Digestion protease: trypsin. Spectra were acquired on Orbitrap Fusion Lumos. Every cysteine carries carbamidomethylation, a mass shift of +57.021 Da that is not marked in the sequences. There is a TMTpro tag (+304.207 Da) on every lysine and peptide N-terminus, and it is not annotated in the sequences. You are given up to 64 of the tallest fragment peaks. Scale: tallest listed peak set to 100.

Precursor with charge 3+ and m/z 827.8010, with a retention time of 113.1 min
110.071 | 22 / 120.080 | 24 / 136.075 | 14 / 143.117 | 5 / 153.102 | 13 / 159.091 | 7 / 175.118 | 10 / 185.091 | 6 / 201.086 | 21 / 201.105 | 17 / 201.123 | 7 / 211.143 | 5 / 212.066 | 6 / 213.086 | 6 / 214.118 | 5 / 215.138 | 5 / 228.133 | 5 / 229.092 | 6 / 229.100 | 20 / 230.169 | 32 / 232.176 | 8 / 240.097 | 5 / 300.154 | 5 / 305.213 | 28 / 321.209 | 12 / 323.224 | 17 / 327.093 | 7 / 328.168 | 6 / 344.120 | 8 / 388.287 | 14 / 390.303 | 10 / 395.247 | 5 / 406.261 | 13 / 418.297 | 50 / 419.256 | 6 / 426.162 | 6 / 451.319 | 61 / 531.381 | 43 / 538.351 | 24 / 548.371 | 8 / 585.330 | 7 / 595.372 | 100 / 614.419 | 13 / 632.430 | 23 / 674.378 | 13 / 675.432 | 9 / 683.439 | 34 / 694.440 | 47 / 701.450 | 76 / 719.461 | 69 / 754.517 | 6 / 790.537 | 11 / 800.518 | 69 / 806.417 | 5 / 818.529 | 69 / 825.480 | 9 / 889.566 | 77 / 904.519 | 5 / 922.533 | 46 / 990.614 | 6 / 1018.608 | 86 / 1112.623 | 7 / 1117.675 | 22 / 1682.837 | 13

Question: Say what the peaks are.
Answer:
  451.319 y1
  538.351 y2
  595.372 y3
  694.440 y4
  825.480 y5
  922.533 y6
  418.297 b1
  531.381 b2
  632.430 b3
  719.461 b4
  818.529 b5
  889.566 b6
  1018.608 b7
  1117.675 b8
  904.519 y6-H2O
  614.419 b3-H2O
  701.450 b4-H2O
  800.518 b5-H2O
  390.303 a1
  790.537 a5
  990.614 a7
  185.091 int(DP-CO)
  201.086 int(AE)
  201.105 int(PM-CO)
  213.086 int(DP)
  214.118 int(VN)
  215.138 int(IT)
  229.092 int(NN)
  229.100 int(PM)
  300.154 int(VAE)
  328.168 int(PMV)
  344.120 int(NND)
  305.213 cleaved tag

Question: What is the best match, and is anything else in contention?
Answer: LITSVAEVVNNDPMVGSK (confidence 99%)

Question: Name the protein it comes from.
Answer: Glycogen phosphorylase, liver form (Pygl, Q9ET01), residues 623 to 640.